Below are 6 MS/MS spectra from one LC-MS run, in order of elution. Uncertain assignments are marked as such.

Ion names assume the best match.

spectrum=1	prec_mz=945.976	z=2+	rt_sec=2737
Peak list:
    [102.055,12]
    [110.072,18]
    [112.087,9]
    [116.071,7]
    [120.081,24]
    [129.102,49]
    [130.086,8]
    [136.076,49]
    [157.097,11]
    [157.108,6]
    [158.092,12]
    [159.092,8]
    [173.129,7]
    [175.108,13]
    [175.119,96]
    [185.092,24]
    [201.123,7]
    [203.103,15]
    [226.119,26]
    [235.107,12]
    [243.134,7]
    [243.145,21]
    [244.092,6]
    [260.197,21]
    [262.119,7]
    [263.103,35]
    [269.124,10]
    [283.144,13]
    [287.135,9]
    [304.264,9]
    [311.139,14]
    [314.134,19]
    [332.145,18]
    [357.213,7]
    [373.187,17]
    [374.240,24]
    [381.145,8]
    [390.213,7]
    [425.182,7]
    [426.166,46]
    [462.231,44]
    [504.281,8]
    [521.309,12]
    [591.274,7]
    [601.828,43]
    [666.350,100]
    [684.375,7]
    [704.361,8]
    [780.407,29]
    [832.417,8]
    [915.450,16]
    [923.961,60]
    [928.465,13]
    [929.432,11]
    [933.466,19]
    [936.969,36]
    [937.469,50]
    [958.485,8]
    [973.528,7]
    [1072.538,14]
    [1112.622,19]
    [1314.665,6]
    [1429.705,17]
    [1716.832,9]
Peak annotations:
102.055 → immonium E
112.087 → immonium R-NH3
157.108 → y1-H2O
158.092 → y1-NH3
175.108 → a2
175.119 → y1
185.092 → b2-H2O
203.103 → b2
243.134 → int EL
287.135 → y2-NH3
314.134 → b3-H2O
332.145 → b3
462.231 → y4
591.274 → y5
601.828 → y10^2
666.350 → y11^2
704.361 → y6
780.407 → y13^2
832.417 → y7
915.450 → y8-H2O
933.466 → y8
936.969 → parent-H2O^2
937.469 → parent-NH3^2
958.485 → b8
1072.538 → y9-NH3
1314.665 → y11-NH3
1716.832 → b15
Proposed peptide: TTELDELRTQLESAER - 99%
Modified residues: none
Calculated mass: 1889.9330 Da
Intensity explained: 50%

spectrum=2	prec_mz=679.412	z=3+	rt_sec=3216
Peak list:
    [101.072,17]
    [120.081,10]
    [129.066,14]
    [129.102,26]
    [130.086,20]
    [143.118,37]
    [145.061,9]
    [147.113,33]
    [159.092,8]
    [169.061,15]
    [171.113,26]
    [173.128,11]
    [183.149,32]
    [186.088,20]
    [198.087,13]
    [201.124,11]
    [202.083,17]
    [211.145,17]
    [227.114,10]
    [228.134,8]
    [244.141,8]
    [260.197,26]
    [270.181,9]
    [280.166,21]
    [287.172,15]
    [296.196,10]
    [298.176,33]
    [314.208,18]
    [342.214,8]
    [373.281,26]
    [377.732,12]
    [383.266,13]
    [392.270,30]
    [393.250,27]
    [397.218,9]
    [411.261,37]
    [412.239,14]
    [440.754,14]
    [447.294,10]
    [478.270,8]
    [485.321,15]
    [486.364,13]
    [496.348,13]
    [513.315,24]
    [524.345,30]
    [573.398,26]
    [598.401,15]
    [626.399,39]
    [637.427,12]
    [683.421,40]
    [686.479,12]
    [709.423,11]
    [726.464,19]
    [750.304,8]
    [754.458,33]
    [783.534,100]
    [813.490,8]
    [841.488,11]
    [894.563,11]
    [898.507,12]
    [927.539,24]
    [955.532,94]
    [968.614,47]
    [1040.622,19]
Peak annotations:
101.072 → immonium Q
129.066 → int GA
129.102 → y1-H2O
130.086 → y1-NH3
143.118 → int VA-CO
145.061 → int SG
147.113 → y1
171.113 → int VA
173.128 → int LS-CO
183.149 → int PL-CO
186.088 → int GQ
201.124 → int LS
202.083 → int SGG
211.145 → int PL
227.114 → b2-NH3
228.134 → int GGI
244.141 → b2
260.197 → y2
270.181 → int VAV
280.166 → int PLS-H2O
296.196 → int LSL-H2O
298.176 → int PLS
314.208 → int LSL
342.214 → b7^2
373.281 → y3
377.732 → b8^2
383.266 → y7-H2O^2
392.270 → y7^2
397.218 → b4-NH3
411.261 → int PLSL
412.239 → b9-H2O^2
440.754 → b10-H2O^2
447.294 → y8-H2O^2
478.270 → b11^2
485.321 → a5
486.364 → y4
513.315 → b5
524.345 → int PLSLL
573.398 → y5
598.401 → a6
626.399 → b6
637.427 → int PLSLLL
683.421 → b7
686.479 → y6
726.464 → a8
754.458 → b8
783.534 → y7
813.490 → a9
841.488 → b9
894.563 → y8-NH3
898.507 → b10
927.539 → a11
955.532 → b11
968.614 → y9
Proposed peptide: SRVAVLGASGGIGQPLSLLLK - 99%
Modified residues: none
Calculated mass: 2035.2154 Da
Intensity explained: 90%

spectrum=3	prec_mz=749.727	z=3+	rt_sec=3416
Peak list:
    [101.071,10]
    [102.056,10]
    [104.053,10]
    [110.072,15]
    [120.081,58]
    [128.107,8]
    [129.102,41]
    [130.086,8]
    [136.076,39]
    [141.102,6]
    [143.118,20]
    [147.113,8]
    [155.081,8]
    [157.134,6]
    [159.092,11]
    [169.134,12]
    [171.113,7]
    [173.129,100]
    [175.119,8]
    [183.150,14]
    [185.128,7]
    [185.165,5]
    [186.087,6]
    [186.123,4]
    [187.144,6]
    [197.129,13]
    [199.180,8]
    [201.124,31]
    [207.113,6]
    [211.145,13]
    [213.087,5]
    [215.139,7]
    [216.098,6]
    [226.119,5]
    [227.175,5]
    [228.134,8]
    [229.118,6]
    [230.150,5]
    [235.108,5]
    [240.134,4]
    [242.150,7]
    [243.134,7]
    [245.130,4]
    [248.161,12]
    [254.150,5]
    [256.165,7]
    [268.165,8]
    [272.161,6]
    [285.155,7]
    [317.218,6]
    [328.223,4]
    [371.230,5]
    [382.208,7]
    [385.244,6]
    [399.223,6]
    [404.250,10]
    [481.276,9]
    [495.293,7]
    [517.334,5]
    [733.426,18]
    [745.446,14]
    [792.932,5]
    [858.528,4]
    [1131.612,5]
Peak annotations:
101.071 → immonium Q
102.056 → immonium E
104.053 → immonium M
120.081 → immonium F
129.102 → y1-H2O
130.086 → y1-NH3
143.118 → a2
147.113 → y1
171.113 → b2
230.150 → y2-H2O
248.161 → y2
254.150 → int PVG
268.165 → b3
285.155 → int VGQ
371.230 → int IGVT
382.208 → int PVGQ
399.223 → int DIIG
404.250 → y4
481.276 → int PVGQV
495.293 → y9^2
517.334 → y5
745.446 → y7
858.528 → y8
Proposed peptide: AVPVGQVFSQDEMIDIIGVTK picked at isotope +1 - 75%; else AVPVGQVFSQ[+0.9840]DEMIDIIGVTK - 5%; else AVPVGQ[+0.9840]VFSQDEMIDIIGVTK - 5%

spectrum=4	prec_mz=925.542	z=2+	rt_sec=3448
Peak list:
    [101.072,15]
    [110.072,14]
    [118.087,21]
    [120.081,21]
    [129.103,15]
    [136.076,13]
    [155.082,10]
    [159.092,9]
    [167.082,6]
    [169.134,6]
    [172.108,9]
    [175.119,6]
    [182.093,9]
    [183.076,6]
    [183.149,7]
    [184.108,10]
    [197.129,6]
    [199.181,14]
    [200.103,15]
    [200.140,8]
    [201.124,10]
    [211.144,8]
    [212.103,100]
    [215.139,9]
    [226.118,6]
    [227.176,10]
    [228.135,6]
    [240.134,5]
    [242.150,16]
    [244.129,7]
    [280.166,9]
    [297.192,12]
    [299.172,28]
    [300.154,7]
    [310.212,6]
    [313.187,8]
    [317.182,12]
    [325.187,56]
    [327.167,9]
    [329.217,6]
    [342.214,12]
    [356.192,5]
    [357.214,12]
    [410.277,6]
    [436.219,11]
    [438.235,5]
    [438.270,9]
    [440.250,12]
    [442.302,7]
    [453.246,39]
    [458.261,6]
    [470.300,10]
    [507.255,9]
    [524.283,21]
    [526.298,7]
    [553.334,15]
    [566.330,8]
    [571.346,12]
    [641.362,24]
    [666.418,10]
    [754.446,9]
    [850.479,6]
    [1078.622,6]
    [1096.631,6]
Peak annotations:
101.072 → immonium Q
118.087 → y1
199.181 → a2
227.176 → b2
299.172 → y3-H2O
300.154 → y3-NH3
317.182 → y3
442.302 → a5
470.300 → b5
553.334 → b6-H2O
571.346 → b6
641.362 → y6
666.418 → b7-H2O
754.446 → y7
1078.622 → b12-H2O
1096.631 → b12
Proposed peptide: LLSGVTIAQGGVLPNIQAV - 90%
Modified residues: none
Calculated mass: 1849.0673 Da
Intensity explained: 25%

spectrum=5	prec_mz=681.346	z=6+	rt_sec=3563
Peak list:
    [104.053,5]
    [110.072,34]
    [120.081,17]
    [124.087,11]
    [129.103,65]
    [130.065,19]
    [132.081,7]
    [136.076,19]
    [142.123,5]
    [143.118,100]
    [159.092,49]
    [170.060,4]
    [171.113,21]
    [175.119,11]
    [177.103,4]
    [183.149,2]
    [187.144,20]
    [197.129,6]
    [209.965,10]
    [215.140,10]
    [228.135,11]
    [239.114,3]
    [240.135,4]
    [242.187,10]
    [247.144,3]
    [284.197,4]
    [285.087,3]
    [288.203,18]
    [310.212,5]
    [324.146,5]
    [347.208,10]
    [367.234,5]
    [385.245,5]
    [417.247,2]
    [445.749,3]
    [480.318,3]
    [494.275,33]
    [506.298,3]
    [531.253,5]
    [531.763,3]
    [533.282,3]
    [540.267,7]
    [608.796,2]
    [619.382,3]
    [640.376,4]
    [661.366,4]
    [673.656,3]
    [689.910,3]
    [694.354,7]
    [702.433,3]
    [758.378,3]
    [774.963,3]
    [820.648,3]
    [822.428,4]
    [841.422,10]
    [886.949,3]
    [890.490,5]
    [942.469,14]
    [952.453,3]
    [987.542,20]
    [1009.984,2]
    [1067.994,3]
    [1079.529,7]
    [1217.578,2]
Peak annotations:
104.053 → immonium M
110.072 → immonium H
120.081 → immonium F
136.076 → immonium Y
143.118 → a2
159.092 → immonium W
171.113 → b2
175.119 → y1
187.144 → int LT-CO
197.129 → int LT-H2O
215.140 → int LT
239.114 → int HT
242.187 → int KI
284.197 → b3
288.203 → y2
324.146 → int WH
367.234 → b4-H2O
385.245 → b4
417.247 → y3
480.318 → b5-H2O
540.267 → y8^2
608.796 → y9^2
640.376 → b11^2
673.656 → y15^3
694.354 → y5
758.378 → y11^2
774.963 → b14^2
822.428 → y12^2
841.422 → y6
886.949 → y13^2
942.469 → y7
1009.984 → y15^2
1079.529 → y8
Proposed peptide: GILTLK[+14.0157]YPIEHGIVTNWDDMEKIWHHTFYNELR - 45%; else GILTLKYPIE[+14.0157]HGIVTNWDDMEKIWHHTFYNELR - 40%

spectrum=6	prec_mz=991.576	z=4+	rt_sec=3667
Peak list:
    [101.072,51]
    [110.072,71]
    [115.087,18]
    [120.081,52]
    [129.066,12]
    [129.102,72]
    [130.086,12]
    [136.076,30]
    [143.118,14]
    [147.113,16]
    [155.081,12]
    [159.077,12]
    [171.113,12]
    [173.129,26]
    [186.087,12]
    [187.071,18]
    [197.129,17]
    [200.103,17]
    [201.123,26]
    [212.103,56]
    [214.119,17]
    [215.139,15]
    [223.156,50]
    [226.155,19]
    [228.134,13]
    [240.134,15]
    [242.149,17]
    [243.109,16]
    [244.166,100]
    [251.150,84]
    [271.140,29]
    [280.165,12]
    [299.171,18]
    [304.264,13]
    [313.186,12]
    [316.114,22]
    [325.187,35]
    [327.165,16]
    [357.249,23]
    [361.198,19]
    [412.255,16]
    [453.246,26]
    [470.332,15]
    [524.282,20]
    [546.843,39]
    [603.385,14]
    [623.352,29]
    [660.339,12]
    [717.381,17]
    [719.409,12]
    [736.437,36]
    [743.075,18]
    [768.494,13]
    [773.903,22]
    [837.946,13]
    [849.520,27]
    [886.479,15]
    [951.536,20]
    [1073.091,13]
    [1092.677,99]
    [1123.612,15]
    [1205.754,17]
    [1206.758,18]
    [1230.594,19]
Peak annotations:
101.072 → immonium Q
110.072 → immonium H
129.102 → y1-H2O
130.086 → y1-NH3
147.113 → y1
214.119 → int GGV
223.156 → a2
226.155 → y2-H2O
243.109 → int QGG
244.166 → y2
251.150 → b2
299.171 → int VAQ
313.186 → int QLA
325.187 → int LPN
357.249 → y3
361.198 → b3-H2O
412.255 → int IQAV
453.246 → int PNIQ
470.332 → y4
524.282 → int PNIQA
546.843 → y10^2
603.385 → y11^2
623.352 → int PNIQAV
660.339 → b11^2
768.494 → y7
773.903 → b13^2
837.946 → b14^2
886.479 → b25^3
1092.677 → y10
1205.754 → y11
1206.758 → y11 M+1
Proposed peptide: HLQLAIRNDEELNKLLSGVTVAQGGVLPNIQAVLLPK picked at isotope +2 - 80%; else HLQLAIRNDEELN[+0.9840]KLLSGVTVAQGGVLPNIQAVLLPK picked at isotope +1 - 5%

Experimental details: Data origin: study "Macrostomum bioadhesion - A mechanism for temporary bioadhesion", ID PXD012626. The sample was sourced from Macrostomum lignano. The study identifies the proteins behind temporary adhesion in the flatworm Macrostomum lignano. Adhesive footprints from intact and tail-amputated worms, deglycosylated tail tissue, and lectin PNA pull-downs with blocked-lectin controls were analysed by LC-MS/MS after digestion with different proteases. Recorded for this sample: strain: DV1. Digestion: trypsin. MS instrument: Q Exactive | fragmentation: HCD.